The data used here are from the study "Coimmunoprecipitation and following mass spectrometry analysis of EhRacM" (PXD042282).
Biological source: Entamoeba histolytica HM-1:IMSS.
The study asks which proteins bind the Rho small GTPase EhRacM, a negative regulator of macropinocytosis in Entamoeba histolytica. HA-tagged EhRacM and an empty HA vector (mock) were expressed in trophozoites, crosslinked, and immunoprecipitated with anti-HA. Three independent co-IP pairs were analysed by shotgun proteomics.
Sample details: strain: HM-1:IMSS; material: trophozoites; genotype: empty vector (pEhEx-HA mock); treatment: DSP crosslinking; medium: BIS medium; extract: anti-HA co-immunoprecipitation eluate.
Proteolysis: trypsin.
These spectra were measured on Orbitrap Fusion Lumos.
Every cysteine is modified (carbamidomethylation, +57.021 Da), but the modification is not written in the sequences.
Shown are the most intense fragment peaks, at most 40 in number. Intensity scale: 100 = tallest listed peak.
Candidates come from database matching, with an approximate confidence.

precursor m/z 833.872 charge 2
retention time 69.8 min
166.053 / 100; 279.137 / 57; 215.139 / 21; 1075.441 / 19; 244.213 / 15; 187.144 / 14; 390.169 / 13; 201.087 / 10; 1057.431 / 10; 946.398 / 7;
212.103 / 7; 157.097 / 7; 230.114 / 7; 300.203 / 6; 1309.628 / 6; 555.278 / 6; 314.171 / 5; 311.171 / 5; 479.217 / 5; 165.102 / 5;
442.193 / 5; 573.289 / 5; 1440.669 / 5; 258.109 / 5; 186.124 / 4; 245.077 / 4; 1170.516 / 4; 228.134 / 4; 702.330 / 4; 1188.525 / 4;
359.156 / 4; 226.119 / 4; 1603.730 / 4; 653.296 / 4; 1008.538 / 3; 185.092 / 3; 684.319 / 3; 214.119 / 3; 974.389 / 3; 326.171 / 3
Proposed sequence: TLTQEEEDELAELM(+15.99)
Match confidence: very high, 99%
Share of listed intensity explained: 78%
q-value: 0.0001
Organism: Entamoeba histolytica
Measured neutral mass: 1665.729 Da
Order taken from the database: T1-L2, T3-E5, E7-D8, A11-E12
Annotation: 166.053: y1 | 279.137: y2 | 479.217: y4 | 215.139: b2 | 573.289: b5 | 702.330: b6 | 946.398: b8 | 1075.441: b9 | 1188.525: b10 | 390.169: y3-H2O | 555.278: b5-H2O | 684.319: b6-H2O | 1057.431: b9-H2O | 1170.516: b10-H2O | 187.144: a2 | 201.087: internal-AE | 212.103: internal-TQ-H2O | 230.114: internal-TQ | 245.077: internal-ED | 258.109: internal-QE | 314.171: internal-ELA | 359.156: internal-TQE